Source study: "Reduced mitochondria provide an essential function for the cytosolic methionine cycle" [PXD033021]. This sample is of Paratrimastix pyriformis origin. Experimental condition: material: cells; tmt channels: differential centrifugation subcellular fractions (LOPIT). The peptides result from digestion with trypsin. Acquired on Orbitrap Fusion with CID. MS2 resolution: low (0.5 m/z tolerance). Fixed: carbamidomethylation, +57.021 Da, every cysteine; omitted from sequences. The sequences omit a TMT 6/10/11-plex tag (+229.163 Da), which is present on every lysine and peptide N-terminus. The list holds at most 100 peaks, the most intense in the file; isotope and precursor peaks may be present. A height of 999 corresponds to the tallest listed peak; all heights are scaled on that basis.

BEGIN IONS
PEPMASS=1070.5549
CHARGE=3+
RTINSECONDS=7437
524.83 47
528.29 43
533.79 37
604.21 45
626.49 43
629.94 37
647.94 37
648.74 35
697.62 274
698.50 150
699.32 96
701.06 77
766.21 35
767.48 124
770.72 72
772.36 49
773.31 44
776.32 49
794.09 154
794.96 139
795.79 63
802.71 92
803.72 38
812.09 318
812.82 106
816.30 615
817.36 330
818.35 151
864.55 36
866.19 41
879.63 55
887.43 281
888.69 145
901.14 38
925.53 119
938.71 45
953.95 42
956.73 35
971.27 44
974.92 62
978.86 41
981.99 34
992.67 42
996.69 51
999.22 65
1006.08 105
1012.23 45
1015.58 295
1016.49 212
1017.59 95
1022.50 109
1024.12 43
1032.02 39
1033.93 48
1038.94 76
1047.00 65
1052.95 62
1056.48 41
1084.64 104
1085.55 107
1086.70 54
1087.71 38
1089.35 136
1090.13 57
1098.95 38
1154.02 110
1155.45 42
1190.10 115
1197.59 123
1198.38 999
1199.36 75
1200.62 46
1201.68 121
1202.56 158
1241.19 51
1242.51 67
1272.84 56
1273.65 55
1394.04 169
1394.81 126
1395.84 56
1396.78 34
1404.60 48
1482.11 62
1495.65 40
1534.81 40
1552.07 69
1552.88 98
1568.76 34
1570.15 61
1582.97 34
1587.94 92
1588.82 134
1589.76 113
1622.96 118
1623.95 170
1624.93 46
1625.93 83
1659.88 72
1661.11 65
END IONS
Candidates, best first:
  APTAQPSTTPLVSAAPSMASVQAPDQGLMR, probability 90%
Modifications: only the fixed ones; Error: +0.2 ppm; Bonds covered: 9 of 29; Taxon: Paratrimastix pyriformis; Neutral mass: 3208.643 Da; Order not fixed by the main ion series: A1-T9, P10-V12, S13-A14, P16-M18, S20-V21, P24-R30
Explained peaks: b12++ at 697.62; b15++ at 812.09; y7 at 816.30; y7 iso1 at 817.36; b7-H2O at 864.55; y8 at 887.43; y20-H2O++ at 1006.08; y9 at 1015.58; y9 iso1 at 1016.49; b9 at 1084.64; b21-H2O++ at 1089.35; b23++ at 1197.59; y11 at 1201.68; y12 at 1272.84; y12 iso1 at 1273.65; b14 at 1552.07; y15 at 1587.94; b15 at 1622.96